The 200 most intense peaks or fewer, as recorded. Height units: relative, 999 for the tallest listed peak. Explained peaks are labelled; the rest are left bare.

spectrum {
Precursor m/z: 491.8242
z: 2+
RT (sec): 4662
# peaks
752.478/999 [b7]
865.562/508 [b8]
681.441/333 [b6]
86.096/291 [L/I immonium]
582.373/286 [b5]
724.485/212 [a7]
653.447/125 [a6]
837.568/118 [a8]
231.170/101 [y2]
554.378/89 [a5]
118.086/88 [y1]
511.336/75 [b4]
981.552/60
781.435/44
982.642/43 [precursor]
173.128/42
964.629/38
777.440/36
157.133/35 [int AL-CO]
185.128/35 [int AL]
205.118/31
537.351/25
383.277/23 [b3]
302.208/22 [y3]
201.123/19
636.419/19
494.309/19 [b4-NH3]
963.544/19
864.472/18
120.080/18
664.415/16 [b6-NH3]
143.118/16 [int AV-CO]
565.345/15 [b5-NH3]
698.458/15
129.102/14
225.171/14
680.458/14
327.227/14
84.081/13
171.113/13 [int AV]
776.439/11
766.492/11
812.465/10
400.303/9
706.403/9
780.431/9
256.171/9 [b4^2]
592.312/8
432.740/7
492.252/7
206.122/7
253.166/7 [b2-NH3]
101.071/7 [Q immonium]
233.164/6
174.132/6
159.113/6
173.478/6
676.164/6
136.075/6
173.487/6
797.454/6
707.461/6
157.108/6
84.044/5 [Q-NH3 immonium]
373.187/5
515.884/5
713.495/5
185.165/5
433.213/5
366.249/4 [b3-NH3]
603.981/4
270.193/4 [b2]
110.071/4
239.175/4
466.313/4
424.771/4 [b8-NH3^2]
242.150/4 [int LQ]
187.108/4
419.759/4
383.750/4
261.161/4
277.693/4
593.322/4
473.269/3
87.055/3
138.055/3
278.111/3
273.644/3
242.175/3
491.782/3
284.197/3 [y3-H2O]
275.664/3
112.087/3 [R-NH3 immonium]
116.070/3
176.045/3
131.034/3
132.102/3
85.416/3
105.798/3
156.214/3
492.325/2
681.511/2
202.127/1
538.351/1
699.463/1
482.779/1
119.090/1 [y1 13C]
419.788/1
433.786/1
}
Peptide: RLLQAVALV
Reliability: secure
Modifications: none | Precursor error: +0.4 ppm | Explained intensity: 83% | Cleavages seen: 7 of 8 | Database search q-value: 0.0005 | Organism: Homo sapiens

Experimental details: Sampled organism(s): Homo sapiens. Sample conditions: run type: fraction series; strain: SK-N-MC expressing HLA-A*02:01; material: cells; health: Ewing sarcoma; treatment: untreated; extract: HLA class I peptides (bb7.2 immunoprecipitation); fraction: 8. The samples were not digested with a protease. For these measurements the instrument was Orbitrap Fusion.